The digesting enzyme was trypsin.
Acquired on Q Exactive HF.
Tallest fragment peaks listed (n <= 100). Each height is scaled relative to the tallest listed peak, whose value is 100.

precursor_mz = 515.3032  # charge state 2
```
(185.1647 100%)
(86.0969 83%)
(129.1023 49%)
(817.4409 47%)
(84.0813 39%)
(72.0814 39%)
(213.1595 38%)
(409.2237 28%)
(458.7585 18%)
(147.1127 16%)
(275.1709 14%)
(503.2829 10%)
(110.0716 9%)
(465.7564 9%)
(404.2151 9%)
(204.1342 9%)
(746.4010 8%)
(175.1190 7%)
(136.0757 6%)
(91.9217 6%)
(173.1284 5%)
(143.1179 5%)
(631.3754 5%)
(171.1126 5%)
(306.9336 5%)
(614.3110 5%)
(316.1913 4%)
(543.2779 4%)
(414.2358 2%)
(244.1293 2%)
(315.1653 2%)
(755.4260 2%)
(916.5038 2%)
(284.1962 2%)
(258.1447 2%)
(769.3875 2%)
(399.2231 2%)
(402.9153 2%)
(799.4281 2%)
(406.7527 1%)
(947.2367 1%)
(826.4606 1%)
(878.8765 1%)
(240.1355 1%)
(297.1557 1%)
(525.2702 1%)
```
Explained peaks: y1 at 147.1127, y2 at 204.1342, y3 at 275.1709, y4 at 404.2151, y5 at 503.2829, y6 at 631.3754, y6++ at 316.1913, y7 at 746.4010, y8 at 817.4409, y8++ at 409.2237, y9 at 916.5038, y9++ at 458.7585, b2 at 213.1595, b3 at 284.1962, b4 at 399.2231, b7 at 755.4260, b8 at 826.4606, y1-H2O at 129.1023, y3-NH3 at 258.1447, y8-H2O at 799.4281, a2 at 185.1647, internal VA-CO at 143.1179, internal VA at 171.1126, internal DK at 244.1293, internal ADK at 315.1653, internal VADK at 414.2358, imm(V) at 72.0814, imm(K-NH3) at 84.0813, imm(L/I) at 86.0969
First choice: LVADKVEAGK, probability 99%
Elemental formula: C45H80N12O15 | Monoisotopic mass: 1028.5866 Da | Precursor error: +5.1 ppm | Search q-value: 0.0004 | Measured neutral mass: 1028.592 Da